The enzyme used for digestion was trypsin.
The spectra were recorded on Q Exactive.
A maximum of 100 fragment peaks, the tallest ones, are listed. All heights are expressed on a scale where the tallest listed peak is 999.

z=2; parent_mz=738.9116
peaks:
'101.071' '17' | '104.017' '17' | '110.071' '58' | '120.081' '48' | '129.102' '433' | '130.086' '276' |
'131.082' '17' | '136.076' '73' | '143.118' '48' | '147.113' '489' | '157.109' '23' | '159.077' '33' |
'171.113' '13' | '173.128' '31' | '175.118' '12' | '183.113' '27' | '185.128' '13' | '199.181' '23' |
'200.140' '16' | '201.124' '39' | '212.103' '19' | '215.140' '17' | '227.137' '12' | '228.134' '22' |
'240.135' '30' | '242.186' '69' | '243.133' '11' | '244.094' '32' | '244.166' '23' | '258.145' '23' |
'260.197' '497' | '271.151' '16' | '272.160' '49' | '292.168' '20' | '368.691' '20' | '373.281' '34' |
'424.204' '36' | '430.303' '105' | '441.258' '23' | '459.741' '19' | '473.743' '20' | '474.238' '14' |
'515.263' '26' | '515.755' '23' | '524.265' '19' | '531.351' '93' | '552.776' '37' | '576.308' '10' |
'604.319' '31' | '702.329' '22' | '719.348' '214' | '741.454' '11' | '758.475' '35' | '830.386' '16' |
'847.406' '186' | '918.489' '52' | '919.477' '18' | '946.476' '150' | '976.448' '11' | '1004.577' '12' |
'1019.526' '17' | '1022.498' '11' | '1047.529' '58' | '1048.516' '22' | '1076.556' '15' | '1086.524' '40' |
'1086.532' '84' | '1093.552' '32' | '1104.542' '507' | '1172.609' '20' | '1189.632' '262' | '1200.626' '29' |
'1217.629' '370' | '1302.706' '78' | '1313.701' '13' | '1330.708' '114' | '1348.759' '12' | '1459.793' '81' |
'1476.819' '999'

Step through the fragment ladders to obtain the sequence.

Precursor record: m/z 738.9116 | charge 2+ | neutral mass 1475.809 Da.

For the y series, read from the C-terminus and start from water plus a proton (19.018):
y1 147.113: +128.095 = K
y2 260.197: +113.084 = L/I
y3 373.281: +113.084 = L/I
y4 430.303: +57.022 = G
y5 531.351: +101.048 = T
y7 758.475: +227.124 = a gap that could be A + R, or L/I + N, or Q + V
Intact peptide (MH+) less the final y ion: 718.34 = a stretch of undetermined residues

b series, N-terminal residue first, counted from a proton (1.007):
b2 271.151: +270.144 = a gap that could be N + R
b4 441.258: +170.107 = a gap that could be A + V, or G + L/I
b5 604.319: +163.061 = Y
b6 719.348: +115.029 = D
b7 847.406: +128.058 = Q
b8 946.476: +99.070 = V
b9 1047.529: +101.053 = T
b10 1104.542: +57.013 = G
b11 1217.629: +113.087 = L/I
b12 1330.708: +113.079 = L/I
Gap from the last b ion to MH+ - H2O: 128.10 = K

Sequence with mass gaps: <gap 270.144><gap 170.107>YDQVTGLLK. L = Leu or Ile.

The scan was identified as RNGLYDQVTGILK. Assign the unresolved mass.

270.144 Da is RN, whose residues add up to 270.144.
170.107 Da is GL, whose residues add up to 170.106.
Peptide mass: 1475.810 Da (calculated).

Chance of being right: 0.99
Assignments: Q immonium 101.071 | y1-H2O 129.102 | y1-NH3 130.086 | internal-TG-CO 131.082 | Y immonium 136.076 | internal-GL-CO 143.118 | y1 147.113 | internal-TG 159.077 | internal-GL 171.113 | internal-VT-CO 173.128 | internal-VT-H2O 183.113 | internal-QV-CO 200.140 | internal-VT 201.124 | internal-QV 228.134 | internal-VTG-H2O 240.135 | y2-H2O 242.186 | internal-DQ 244.094 | internal-VTG 258.145 | y2 260.197 | b2 271.151 | internal-TGI 272.160 | y3 373.281 | b7++ 424.204 | y4 430.303 | b4 441.258 | b8++ 473.743 | b9-H2O++ 515.263 | b9-NH3++ 515.755 | b9++ 524.265 | y5 531.351 | b10++ 552.776 | b5 604.319 | b6-NH3 702.329 | b6 719.348 | y7-NH3 741.454 | y7 758.475 | b7-NH3 830.386 | b7 847.406 | b8 946.476 | a9 1019.526 | b9 1047.529 | a10 1076.556 | b10-H2O 1086.532 | b10 1104.542 | a11 1189.632 | b11 1217.629 | y12-H2O 1302.706 | b12 1330.708 | p 1476.819